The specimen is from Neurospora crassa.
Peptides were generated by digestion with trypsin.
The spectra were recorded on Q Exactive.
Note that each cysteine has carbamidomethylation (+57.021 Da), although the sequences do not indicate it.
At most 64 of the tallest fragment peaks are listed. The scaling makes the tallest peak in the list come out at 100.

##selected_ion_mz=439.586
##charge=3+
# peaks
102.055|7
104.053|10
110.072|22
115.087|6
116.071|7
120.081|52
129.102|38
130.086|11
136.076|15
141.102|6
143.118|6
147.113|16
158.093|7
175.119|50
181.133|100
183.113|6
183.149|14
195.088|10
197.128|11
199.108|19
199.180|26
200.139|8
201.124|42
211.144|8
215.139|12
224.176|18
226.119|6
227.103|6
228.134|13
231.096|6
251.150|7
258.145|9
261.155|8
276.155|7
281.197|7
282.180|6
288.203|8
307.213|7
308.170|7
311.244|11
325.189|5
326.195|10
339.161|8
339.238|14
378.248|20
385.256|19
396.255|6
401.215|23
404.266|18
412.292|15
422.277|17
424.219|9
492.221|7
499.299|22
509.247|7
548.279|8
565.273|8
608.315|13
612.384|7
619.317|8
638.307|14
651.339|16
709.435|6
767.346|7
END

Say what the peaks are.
{"175.119": "y1 +R", "288.203": "y2 +I", "385.256": "y3 +P", "499.299": "y4 +N", "612.384": "y5 +L", "709.435": "y6 +P", "509.247": "b5", "608.315": "b6 +V", "158.093": "y1-NH3", "492.221": "b5-NH3", "401.215": "b8-NH3++", "325.189": "int PLN", "110.072": "Imm-H"}

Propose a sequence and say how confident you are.
QSHVGVPLNPIR [0.99]

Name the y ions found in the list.
y1, y2, y3, y4, y5 and y6.

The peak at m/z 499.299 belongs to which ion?
The identity of the m/z 499.299 peak is y4: the last 4 residues (NPIR), charge 1+.